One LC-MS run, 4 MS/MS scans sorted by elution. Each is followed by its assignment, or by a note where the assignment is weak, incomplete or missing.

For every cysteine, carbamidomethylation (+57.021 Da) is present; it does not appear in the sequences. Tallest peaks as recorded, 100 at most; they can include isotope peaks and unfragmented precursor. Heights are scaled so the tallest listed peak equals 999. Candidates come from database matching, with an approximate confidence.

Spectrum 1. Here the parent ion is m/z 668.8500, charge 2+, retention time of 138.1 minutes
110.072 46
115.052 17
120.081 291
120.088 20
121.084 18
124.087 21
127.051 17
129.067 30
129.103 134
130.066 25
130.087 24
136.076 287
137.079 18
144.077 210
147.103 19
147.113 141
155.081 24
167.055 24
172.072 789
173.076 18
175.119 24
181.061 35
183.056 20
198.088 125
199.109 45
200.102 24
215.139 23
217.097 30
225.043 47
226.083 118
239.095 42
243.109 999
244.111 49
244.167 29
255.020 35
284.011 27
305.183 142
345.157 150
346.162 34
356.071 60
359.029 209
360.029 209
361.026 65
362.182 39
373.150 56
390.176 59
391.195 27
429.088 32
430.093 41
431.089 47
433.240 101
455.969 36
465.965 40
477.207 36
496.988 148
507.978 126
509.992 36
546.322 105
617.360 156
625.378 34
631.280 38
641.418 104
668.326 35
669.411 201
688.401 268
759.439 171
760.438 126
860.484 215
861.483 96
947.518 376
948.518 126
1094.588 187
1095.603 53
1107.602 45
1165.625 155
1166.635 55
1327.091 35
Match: (carb)-QAFSTAAALQSAK
Reliability: very high, 99%
Ions assigned:
120.081	immonium F
121.084	immonium F M+1
129.103	y1-H2O
130.087	y1-NH3
144.077	a1
147.113	y1
172.072	b1
173.076	b1 M+1
226.083	b2-NH3
243.109	b2
244.111	b2 M+1
305.183	y3
362.182	a3
373.150	b3-NH3
390.176	b3
433.240	y4
477.207	b4
546.322	y5
617.360	y6
631.280	b6-H2O
688.401	y7
759.439	y8
760.438	y8 M+1
860.484	y9
861.483	y9 M+1
947.518	y10
948.518	y10 M+1
1094.588	y11
1165.625	y12
1166.635	y12 M+1

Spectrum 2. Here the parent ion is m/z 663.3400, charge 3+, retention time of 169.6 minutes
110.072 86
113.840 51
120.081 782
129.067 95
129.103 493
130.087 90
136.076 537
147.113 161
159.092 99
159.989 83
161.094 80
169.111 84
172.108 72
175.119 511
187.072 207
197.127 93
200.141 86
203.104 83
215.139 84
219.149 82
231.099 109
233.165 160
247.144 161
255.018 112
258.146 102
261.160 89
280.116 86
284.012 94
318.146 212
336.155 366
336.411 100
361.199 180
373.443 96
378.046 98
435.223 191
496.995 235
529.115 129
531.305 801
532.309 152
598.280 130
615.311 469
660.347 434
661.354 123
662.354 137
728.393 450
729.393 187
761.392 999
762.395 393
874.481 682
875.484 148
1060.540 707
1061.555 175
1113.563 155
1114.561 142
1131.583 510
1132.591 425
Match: TGKVDNIQAGELTEGIWR via the M+1 peak
Reliability: low, 60%
Also possible: TGKVDNIQ(deam)AGELTEGIWR (very low, 30%)
Either deamidation, or the instrument picked a heavier isotope.
Ions assigned for the first candidate:
129.067	internal AG
159.092	immonium W
175.119	y1
187.072	internal GE
197.127	internal LT-H2O
203.104	internal TE-CO
215.139	internal LT
231.099	internal TE
361.199	y2
531.305	y4
532.309	y4 M+1
598.280	b6-NH3
615.311	b6
660.347	y5
661.354	y5 M+1
728.393	b7
729.393	b7 M+1
761.392	y6
762.395	y6 M+1
874.481	y7
875.484	y7 M+1
1060.540	y9
1113.563	b11
1114.561	b11 M+1
1131.583	y10
1132.591	y10 M+1

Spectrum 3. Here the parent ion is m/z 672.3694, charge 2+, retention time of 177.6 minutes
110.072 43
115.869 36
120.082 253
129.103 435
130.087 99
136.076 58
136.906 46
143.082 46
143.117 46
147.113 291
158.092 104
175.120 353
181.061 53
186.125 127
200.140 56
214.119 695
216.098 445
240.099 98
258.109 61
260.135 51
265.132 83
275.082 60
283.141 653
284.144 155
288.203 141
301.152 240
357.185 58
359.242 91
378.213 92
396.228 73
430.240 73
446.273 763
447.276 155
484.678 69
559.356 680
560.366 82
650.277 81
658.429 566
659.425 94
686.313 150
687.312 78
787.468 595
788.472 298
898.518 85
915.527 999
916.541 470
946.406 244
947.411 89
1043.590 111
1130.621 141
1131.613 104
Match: (carb)-GLSQQEVISALR
Reliability: very high, 99%
Ions assigned:
158.092	y1-NH3
175.120	y1
186.125	a2
214.119	b2
216.098	internal SQ
240.099	internal QE-H2O
258.109	internal QE
283.141	b3-H2O
284.144	b3-H2O M+1
288.203	y2
301.152	b3
359.242	y3
446.273	y4
447.276	y4 M+1
559.356	y5
658.429	y6
686.313	b6
687.312	b6 M+1
787.468	y7
788.472	y7 M+1
915.527	y8
1043.590	y9
1130.621	y10

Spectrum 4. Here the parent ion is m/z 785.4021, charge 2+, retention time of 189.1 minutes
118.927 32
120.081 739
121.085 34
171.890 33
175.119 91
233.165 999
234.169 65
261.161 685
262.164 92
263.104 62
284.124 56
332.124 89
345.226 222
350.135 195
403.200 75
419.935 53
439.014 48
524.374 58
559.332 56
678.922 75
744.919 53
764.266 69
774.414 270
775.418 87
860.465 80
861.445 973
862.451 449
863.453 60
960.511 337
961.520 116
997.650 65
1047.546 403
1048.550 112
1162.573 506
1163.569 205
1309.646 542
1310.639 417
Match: FLFDSVSSQN(deam)VGLR
Reliability: moderate, 75%
Also possible: FLFDSVSSQ(deam)NVGLR (very low, 25%)
Too few site-determining ions to place the modification firmly.
Ions assigned for the first candidate:
120.081	immonium F
121.085	immonium F M+1
175.119	y1
233.165	a2
234.169	a2 M+1
261.161	b2
262.164	b2 M+1
263.104	internal FD
332.124	internal FDS-H2O
345.226	y3
350.135	internal FDS
774.414	y7
775.418	y7 M+1
861.445	y8
862.451	y8 M+1
863.453	y8 M+2
960.511	y9
961.520	y9 M+1
1047.546	y10
1048.550	y10 M+1
1162.573	y11
1163.569	y11 M+1
1309.646	y12
1310.639	y12 M+1

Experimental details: Sample source (organism): Homo sapiens. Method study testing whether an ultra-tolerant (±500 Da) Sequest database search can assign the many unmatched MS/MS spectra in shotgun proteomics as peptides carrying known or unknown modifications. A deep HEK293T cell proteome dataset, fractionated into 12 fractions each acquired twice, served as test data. Cleaved with trypsin. Fragmented using HCD.